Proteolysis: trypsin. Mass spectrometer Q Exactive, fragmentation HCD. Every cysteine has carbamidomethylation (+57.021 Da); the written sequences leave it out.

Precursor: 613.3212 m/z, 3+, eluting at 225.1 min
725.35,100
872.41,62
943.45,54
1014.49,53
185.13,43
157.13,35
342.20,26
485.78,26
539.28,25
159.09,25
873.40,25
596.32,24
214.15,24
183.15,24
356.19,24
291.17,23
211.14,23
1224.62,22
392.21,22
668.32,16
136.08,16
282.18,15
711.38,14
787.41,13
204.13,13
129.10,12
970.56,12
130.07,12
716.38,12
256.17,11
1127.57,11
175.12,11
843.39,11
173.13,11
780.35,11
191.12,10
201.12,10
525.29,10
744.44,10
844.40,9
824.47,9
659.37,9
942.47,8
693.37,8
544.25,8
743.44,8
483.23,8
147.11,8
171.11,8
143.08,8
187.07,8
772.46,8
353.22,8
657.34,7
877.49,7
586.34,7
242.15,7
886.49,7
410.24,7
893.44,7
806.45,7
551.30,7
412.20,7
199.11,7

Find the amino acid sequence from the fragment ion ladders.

The precursor sits at m/z 613.3212 with charge 3+, so the neutral mass is 1836.942 Da.

y series from the C-terminal end, starting value H2O + H+ (19.018):
y1 147.11: +128.09 = K
y2 204.13: +57.02 = G
y3 291.17: +87.04 = S
y4 392.21: +101.04 = T
y5 539.28: +147.07 = F
y6 668.32: +129.04 = E
y7 725.35: +57.03 = G
y8 872.41: +147.06 = F
y9 943.45: +71.04 = A
y10 1014.49: +71.04 = A
y11 1127.57: +113.08 = L/I
y12 1224.62: +97.05 = P
MH+ minus the last y ion: 613.33 = an open gap

In the b series, reading runs from the N-terminus and begins at a proton (1.007):
b2 185.13: +184.12 = a mass that would fit A + L/I
b3 256.17: +71.04 = A
b(n) 711.38: +455.21 = an open gap

b 256.17 plus y 1224.62 differs from the neutral mass plus two protons by 358.17 = an open gap

These steps get as far as {184.12}A{358.17}PLAAFGEFTSGK, leaving the gaps open. I and L are not distinguished.

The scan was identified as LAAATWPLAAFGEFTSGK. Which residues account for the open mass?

- LA: calculated 184.121, observed 184.12
- ATW: calculated 358.164, observed 358.17
Whole peptide: calculated 1836.941 Da, measured 1836.942.

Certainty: 0.99
Peak identities: 725.35 is y7, 872.41 is y8, 943.45 is y9, 1014.49 is y10, 185.13 is b2, 157.13 is a2, 539.28 is y5, 159.09 is W immonium, 596.32 is b6-H2O, 183.15 is internal PL-CO, 291.17 is y3, 211.14 is internal PL, 1224.62 is y12, 392.21 is y4, 668.32 is y6, 282.18 is internal PLA, 711.38 is b7, 204.13 is y2, 129.10 is y1-H2O, 256.17 is b3, 1127.57 is y11, 693.37 is b7-H2O, 147.11 is y1, 143.08 is internal AA, 187.07 is internal GE, 353.22 is internal PLAA, 877.49 is b9-H2O, 410.24 is b5-H2O, 806.45 is b8-H2O